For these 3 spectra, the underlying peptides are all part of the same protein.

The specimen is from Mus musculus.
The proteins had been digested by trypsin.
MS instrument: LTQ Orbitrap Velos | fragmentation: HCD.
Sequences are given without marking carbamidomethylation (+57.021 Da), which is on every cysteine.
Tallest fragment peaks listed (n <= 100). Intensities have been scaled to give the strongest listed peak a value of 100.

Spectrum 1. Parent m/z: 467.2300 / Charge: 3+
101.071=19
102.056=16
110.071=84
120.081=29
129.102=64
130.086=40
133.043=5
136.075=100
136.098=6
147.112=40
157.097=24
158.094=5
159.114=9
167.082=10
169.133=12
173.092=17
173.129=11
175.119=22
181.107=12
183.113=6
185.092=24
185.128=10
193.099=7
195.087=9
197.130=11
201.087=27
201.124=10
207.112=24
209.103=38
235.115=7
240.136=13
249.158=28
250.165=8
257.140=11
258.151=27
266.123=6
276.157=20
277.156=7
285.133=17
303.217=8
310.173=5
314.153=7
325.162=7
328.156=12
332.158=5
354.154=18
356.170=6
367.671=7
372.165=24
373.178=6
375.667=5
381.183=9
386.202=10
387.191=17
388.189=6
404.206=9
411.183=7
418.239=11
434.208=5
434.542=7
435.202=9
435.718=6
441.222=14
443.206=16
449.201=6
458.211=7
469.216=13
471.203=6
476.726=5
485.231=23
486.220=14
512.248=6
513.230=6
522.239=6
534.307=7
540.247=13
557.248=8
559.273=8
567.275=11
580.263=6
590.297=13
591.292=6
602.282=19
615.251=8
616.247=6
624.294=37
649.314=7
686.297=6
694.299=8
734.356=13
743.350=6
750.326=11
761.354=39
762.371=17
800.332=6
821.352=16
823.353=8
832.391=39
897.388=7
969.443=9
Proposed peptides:
- VPSFHAHGYQEK: almost certain, 99%
Ion assignments: imm(Q) at 101.071, imm(E) at 102.056, imm(H) at 110.071, imm(F) at 120.081, y1-H2O at 129.102, y1-NH3 at 130.086, imm(Y) at 136.075, y1 at 147.112, a2 at 169.133, b2 at 197.130, internal AHG at 266.123, y2 at 276.157, internal PSF at 332.158, internal SFH-H2O at 354.154, internal FHA at 356.170, internal SFH at 372.165, y6^2 at 381.183, y3-H2O at 386.202, y3-NH3 at 387.191, y3 at 404.206, y11^3 at 434.208, y11^3 13C at 434.542, internal PSFH at 469.216, y8-NH3^2 at 476.726, y8^2 at 485.231, y4 at 567.275, y10^2 at 602.282, y5 at 624.294, y6-H2O at 743.350, y6 at 761.354, y7 at 832.391, y8 at 969.443

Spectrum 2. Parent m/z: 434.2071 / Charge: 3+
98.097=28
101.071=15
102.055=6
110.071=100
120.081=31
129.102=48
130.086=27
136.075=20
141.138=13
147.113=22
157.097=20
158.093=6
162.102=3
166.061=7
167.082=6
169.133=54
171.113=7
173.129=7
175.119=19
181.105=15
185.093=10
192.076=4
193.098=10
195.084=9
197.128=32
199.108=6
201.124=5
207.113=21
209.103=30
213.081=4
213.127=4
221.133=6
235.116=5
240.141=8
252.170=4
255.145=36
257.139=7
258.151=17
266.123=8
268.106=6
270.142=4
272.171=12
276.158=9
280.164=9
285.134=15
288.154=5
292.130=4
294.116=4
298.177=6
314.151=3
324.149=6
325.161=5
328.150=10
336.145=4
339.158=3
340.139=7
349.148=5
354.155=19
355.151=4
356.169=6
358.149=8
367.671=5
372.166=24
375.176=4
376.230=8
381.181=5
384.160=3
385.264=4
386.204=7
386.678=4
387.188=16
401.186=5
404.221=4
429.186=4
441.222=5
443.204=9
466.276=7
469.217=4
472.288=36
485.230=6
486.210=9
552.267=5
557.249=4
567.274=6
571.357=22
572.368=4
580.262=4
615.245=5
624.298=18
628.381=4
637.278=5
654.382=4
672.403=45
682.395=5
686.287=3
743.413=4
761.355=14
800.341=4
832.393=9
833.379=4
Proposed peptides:
- PSFHAHGYQEK: almost certain, 99%
Ion assignments: imm(Q) at 101.071, imm(E) at 102.055, imm(H) at 110.071, imm(F) at 120.081, y1-H2O at 129.102, y1-NH3 at 130.086, imm(Y) at 136.075, y1 at 147.113, a2 at 157.097, b2-H2O at 167.082, b2 at 185.093, b4^2 at 235.116, internal AHG at 266.123, y2 at 276.158, b3-H2O at 314.151, b6^2 at 339.158, internal GYQ at 349.148, internal SFH-H2O at 354.155, internal FHA at 356.169, internal HGY at 358.149, b7^2 at 367.671, internal SFH at 372.166, y6^2 at 381.181, y3-H2O at 386.204, y3-NH3 at 387.188, y3 at 404.221, internal AHGY at 429.186, a4 at 441.222, internal SFHA at 443.204, b4 at 469.217, y8^2 at 485.230, internal HGYQ at 486.210, y4 at 567.274, y5 at 624.298, y6 at 761.355, y7 at 832.393

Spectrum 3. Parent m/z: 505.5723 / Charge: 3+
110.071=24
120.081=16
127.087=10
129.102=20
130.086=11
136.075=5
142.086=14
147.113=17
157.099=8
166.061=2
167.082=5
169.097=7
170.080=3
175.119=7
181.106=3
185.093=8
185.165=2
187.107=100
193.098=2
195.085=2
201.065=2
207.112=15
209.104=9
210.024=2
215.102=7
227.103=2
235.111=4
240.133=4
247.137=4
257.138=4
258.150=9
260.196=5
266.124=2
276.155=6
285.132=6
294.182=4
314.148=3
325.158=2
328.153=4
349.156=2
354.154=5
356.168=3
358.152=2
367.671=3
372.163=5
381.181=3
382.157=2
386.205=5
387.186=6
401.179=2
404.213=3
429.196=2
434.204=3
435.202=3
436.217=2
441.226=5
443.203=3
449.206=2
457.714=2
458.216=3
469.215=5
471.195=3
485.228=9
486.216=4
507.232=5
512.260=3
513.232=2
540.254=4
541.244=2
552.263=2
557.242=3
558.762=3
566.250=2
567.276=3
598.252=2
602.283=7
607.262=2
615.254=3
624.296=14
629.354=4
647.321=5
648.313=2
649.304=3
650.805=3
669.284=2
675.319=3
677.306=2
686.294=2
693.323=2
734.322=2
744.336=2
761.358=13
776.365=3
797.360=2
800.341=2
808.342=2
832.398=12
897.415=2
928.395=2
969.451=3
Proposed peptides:
- DVPSFHAHGYQEK: almost certain, 99%
Ion assignments: imm(H) at 110.071, imm(F) at 120.081, y1-H2O at 129.102, y1-NH3 at 130.086, imm(Y) at 136.075, y1 at 147.113, internal PS-H2O at 167.082, internal PS at 185.093, a2 at 187.107, internal HG at 195.085, internal HA at 209.104, b2 at 215.102, internal FH-CO at 257.138, internal AHG at 266.124, y2 at 276.155, internal FH at 285.132, internal SFH-H2O at 354.154, internal FHA at 356.168, internal HGY at 358.152, internal SFH at 372.163, y6^2 at 381.181, y3-H2O at 386.205, y3-NH3 at 387.186, y3 at 404.213, y11^3 at 434.204, internal SFHA at 443.203, internal PSFH at 469.215, y8^2 at 485.228, internal PSFHA at 540.254, y9^2 at 558.762, y4 at 567.276, y10^2 at 602.283, y5 at 624.296, y11^2 at 650.805, y6 at 761.358, y7 at 832.398, y8 at 969.451

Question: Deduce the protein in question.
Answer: Beta-crystallin B2 (Crybb2, P62696).

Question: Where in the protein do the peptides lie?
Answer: DVPSFHAHGYQEK (128-140), VPSFHAHGYQEK (129-140), PSFHAHGYQEK (130-140).

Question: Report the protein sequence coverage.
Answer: In residues: 13 of 205, or 6%.